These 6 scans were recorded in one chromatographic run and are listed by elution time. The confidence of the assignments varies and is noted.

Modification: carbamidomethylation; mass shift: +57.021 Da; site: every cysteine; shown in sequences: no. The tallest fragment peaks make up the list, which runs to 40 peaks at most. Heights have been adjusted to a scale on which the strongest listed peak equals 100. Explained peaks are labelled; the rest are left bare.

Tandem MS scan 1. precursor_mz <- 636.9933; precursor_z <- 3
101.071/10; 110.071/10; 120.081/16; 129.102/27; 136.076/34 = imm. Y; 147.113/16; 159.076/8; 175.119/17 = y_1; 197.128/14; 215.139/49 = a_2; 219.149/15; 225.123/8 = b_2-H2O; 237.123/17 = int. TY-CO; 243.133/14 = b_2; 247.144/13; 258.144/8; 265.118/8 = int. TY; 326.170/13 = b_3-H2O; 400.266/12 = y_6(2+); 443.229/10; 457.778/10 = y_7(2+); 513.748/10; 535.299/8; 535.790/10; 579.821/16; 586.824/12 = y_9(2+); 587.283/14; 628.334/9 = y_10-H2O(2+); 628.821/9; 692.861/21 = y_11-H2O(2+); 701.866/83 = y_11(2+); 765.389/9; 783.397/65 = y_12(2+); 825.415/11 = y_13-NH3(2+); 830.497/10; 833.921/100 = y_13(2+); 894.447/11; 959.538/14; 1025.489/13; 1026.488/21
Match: ELTYQ[Deamidated]TEEDRKNILR
Certainty: 50%
Other possibilities: ELTYQ[Deamidated]TEEDRKNLLR [50%]
These differ only by I and L, which have the same mass.
Measured neutral mass: 1907.958 Da

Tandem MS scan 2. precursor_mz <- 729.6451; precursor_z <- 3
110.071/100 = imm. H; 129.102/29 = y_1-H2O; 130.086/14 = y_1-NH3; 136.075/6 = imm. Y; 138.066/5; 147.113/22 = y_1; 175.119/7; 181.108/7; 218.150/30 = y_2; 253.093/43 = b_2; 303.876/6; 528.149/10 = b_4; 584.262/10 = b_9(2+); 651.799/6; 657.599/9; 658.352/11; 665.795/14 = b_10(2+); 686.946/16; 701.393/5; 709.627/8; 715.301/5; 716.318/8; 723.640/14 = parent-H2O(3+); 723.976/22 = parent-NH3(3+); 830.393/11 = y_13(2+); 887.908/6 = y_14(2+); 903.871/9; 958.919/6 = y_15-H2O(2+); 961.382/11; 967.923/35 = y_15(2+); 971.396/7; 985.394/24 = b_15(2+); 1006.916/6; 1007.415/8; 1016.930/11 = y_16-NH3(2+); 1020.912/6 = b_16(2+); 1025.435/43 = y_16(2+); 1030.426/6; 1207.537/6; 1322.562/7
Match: HDCDLLREQYEEETEAK with a sodium ion in place of a proton (+21.982 Da) (unlocalised)
Certainty: 90%
Measured neutral mass: 2185.913 Da

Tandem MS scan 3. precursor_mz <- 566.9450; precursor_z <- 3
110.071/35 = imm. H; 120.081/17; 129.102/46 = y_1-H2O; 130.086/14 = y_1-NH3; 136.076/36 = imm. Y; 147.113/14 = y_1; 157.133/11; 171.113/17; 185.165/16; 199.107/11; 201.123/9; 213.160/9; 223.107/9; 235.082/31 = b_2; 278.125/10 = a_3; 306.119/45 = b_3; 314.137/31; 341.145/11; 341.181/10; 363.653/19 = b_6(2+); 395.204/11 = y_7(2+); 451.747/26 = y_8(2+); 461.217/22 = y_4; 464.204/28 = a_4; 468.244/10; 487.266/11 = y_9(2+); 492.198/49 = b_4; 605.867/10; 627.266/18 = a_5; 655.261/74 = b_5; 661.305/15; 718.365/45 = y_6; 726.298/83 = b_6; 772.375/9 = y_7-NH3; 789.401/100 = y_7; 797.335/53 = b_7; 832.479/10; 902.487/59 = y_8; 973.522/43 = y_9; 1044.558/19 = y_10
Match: HN[Ammonia-loss]AWYAALATRPGCK
Certainty: 75%
Measured neutral mass: 1697.813 Da

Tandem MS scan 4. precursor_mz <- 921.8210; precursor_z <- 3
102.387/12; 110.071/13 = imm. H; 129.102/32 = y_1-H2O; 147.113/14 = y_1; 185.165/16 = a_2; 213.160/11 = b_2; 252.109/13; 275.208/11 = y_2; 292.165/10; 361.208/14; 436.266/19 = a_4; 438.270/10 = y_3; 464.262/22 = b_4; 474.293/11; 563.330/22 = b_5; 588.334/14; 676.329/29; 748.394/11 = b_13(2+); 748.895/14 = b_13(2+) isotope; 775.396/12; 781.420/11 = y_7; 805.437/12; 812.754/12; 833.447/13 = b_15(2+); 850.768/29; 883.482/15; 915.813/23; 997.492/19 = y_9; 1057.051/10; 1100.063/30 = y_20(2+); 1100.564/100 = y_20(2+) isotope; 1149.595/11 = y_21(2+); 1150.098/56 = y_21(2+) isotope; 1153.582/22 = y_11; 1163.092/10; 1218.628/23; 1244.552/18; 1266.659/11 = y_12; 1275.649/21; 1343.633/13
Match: LVNHVSSMRPNIFLGVSEGSAQYKK at M+2
Certainty: 75%
Other possibilities: LVNHVSSMRPN[Deamidated]IFLGVSEGSAQYKK at M+1 [15%]
The 1 Da shift has two readings: isotope or deamidation.
Measured neutral mass: 2762.441 Da (M+2 peak)

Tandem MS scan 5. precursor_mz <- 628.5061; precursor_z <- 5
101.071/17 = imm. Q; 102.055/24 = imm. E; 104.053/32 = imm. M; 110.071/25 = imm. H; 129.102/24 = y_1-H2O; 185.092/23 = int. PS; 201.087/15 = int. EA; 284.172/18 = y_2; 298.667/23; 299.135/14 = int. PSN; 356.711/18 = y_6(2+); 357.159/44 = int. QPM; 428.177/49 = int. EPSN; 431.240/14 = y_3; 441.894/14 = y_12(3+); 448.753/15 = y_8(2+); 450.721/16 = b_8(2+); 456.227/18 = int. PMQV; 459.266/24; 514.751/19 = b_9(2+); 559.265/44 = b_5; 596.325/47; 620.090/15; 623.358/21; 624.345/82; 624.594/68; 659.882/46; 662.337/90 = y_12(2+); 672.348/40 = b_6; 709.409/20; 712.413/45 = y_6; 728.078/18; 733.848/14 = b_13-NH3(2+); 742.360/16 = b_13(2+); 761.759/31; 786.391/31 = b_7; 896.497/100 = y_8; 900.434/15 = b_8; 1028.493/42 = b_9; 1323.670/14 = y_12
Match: MREAALNNQPMQVMAEPSNEPSPALFHK at M+1
Certainty: 90%
Elemental formula: C134H213N39O42S3
Backbone bonds with an ion: 11 of 27
Measured neutral mass: 3137.494 Da (M+1 peak)

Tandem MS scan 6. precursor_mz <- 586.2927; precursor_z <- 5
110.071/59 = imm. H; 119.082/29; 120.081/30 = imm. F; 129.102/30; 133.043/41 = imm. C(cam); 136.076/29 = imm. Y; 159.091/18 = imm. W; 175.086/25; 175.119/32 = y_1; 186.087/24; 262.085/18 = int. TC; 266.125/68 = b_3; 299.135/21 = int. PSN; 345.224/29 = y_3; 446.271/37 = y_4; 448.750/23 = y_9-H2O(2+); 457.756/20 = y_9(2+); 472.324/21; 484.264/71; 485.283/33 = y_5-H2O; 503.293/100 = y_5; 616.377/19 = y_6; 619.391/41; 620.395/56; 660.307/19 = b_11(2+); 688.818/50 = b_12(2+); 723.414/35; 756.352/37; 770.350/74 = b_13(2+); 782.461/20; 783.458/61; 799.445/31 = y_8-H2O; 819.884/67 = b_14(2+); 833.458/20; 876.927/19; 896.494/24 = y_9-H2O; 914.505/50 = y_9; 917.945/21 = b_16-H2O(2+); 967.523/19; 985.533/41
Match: AGHPFMWNQHLGYVLTCPSNLGTGLR at M+1
Certainty: 90%
Elemental formula: C131H196N38O35S2
Backbone bonds with an ion: 11 of 25
Measured neutral mass: 2926.427 Da (M+1 peak)

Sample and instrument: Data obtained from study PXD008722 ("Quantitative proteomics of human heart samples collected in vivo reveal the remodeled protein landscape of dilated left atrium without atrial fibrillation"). Sample from Homo sapiens. Cleaved with trypsin. Instrument = Q Exactive; fragmentation = HCD.